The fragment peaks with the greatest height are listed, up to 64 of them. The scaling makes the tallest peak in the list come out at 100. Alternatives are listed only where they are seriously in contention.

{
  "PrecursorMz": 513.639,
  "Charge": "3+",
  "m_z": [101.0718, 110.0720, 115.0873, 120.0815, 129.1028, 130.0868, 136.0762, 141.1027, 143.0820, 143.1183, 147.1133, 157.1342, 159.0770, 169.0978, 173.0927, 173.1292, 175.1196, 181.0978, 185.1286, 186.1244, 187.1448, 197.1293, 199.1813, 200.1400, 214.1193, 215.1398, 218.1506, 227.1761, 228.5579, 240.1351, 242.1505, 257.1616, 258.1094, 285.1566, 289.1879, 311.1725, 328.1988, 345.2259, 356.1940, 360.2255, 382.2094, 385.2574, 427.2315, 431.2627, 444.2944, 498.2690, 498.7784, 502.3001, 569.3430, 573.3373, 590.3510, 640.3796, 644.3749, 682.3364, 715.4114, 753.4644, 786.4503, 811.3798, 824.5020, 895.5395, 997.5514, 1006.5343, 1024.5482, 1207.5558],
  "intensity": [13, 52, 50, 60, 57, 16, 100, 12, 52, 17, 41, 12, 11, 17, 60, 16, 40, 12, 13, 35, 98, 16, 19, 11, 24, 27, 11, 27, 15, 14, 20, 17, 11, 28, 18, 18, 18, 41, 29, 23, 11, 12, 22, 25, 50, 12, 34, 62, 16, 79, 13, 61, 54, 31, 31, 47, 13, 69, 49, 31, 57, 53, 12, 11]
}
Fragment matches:
m/z 115.0873: a2+
m/z 129.1028: y1-H2O+
m/z 130.0868: y1-NH3+
m/z 143.0820: b2+
m/z 147.1133: y1+
m/z 200.1400: y2-H2O+
m/z 214.1193: internal AAA
m/z 218.1506: y2+
m/z 242.1505: b3+
m/z 285.1566: internal AAAA
m/z 289.1879: y3+
m/z 328.1988: internal AK[+57.0215]A
m/z 360.2255: y4+
m/z 431.2627: y5+
m/z 502.3001: y6+
m/z 569.3430: b6+
m/z 573.3373: y7+
m/z 590.3510: b14++
m/z 640.3796: b7+
m/z 644.3749: y8+
m/z 715.4114: y9+
m/z 753.4644: b8+
m/z 786.4503: y10+
m/z 824.5020: b9+
m/z 895.5395: b10+
Sequence: AAVAK[+57.0215]AAIAAAAAAAAAK (medium)
Precursor neutral mass: 1537.895 Da

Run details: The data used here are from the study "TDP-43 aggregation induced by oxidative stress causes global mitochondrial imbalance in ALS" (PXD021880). The analysed material came from Mus musculus. Digest: trypsin. Which instrument? Q Exactive HF. Fragments with a clear isotope pattern were recalculated as singly charged ions.